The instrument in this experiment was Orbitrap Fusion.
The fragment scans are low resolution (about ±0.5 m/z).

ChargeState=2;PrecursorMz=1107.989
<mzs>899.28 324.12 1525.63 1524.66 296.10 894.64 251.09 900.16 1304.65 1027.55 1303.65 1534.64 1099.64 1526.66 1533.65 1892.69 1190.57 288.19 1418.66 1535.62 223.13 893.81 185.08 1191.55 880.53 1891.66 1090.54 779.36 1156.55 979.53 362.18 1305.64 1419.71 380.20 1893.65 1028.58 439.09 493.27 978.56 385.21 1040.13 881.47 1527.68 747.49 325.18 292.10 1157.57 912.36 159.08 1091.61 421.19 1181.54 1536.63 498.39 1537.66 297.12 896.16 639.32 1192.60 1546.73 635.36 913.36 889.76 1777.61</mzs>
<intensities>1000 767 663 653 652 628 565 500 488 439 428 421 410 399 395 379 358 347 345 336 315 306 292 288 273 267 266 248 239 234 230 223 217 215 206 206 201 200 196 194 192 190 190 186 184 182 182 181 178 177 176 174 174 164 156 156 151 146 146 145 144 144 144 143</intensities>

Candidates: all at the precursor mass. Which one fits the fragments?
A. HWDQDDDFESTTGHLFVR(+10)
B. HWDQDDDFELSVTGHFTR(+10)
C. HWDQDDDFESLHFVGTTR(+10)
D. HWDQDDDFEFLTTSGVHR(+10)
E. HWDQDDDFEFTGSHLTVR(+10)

Answer: E (HWDQDDDFEFTGSHLTVR(+10)). Matches among the b and y ions: 11 for A, 10 for B, 11 for C, 13 for D and 16 for E.

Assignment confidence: 0.99
Fragment assignments:
159.08 immonium W
185.08 y1
296.10 a2
324.12 b2
385.21 y3
421.19 b3-H2O
439.09 b3
498.39 y4
635.36 y5
747.49 b12^2
779.36 y7
880.53 y8
881.47 y8 isotope
912.36 b7
1027.55 y9
1028.58 y9 isotope
1156.55 y10
1157.57 y10 isotope
1303.65 y11
1418.66 y12
1419.71 y12 isotope
1533.65 y13
1534.64 y13 isotope